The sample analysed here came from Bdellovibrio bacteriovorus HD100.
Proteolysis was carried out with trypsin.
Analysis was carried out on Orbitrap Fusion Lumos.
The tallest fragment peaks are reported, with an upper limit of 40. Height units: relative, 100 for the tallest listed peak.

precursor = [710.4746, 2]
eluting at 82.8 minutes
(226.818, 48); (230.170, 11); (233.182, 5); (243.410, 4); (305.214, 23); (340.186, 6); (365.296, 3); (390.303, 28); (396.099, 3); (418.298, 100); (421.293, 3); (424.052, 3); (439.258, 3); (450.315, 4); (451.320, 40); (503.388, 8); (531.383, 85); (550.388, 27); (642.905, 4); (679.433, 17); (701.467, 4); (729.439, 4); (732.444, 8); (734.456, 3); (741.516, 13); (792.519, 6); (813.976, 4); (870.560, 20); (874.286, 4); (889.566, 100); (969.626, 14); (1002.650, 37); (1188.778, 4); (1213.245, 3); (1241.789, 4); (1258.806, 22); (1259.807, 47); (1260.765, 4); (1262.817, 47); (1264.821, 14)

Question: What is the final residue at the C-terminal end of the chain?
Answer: K, that is, lysine.

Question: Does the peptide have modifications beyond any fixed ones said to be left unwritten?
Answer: Yes; a TMTpro tag on the N-terminus and a TMTpro tag on K7.

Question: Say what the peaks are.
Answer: {"y1 +K[+304.2071]": 451.320, "y2 +V": 550.388, "y3 +E": 679.433, "y4 +L": 792.519, "y5 +P": 889.566, "y6 +L": 1002.650, "b1 +[+304.2071]-I": 418.298, "b2 +L": 531.383, "b4 +PL": 741.516, "b5 +E": 870.560, "b6 +V": 969.626, "a1": 390.303, "a2": 503.388, "prec-H2O(2+)": 701.467, "int(PLE)": 340.186, "int(PLEV)": 439.258, "tag ion": 305.214}

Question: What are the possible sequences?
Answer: {"[+304.2071]-ILPLEVK[+304.2071]": 0.99}